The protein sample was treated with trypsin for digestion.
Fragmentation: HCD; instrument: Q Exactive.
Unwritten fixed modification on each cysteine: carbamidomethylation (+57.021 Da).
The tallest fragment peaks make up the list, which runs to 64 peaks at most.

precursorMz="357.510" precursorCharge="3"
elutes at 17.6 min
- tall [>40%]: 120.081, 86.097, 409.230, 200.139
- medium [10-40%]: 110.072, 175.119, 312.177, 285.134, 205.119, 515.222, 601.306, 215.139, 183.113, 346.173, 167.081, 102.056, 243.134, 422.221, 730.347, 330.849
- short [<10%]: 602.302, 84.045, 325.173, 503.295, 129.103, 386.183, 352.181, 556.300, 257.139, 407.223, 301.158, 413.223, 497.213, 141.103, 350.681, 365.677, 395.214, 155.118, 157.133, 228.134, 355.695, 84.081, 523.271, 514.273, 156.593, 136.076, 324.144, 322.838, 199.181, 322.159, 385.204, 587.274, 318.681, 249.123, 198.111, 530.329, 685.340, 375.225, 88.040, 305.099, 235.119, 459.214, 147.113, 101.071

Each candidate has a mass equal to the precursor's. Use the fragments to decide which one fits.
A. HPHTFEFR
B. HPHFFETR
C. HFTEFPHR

The peptide is HFTEFPHR (C). For the b and y ions, the match counts are 2 for A, 2 for B and 10 for C.

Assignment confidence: very strong
Explained peaks: 84.045 immonium E-H2O, 102.056 immonium E, 110.072 immonium H, 120.081 immonium F, 156.593 y2^2+, 175.119 y1, 205.119 y3^2+, 235.119 internal PH, 249.123 internal FT, 257.139 a2, 285.134 b2, 312.177 y2, 386.183 b3, 409.230 y3, 497.213 b4-H2O, 515.222 b4, 556.300 y4, 685.340 y5
Likely co-fragmented peptide: NILESTTHR, 3+, precursor 357.52. Ions: 228.134 b2, 413.223 y3, 514.273 y4, 601.306 y5, 730.347 y6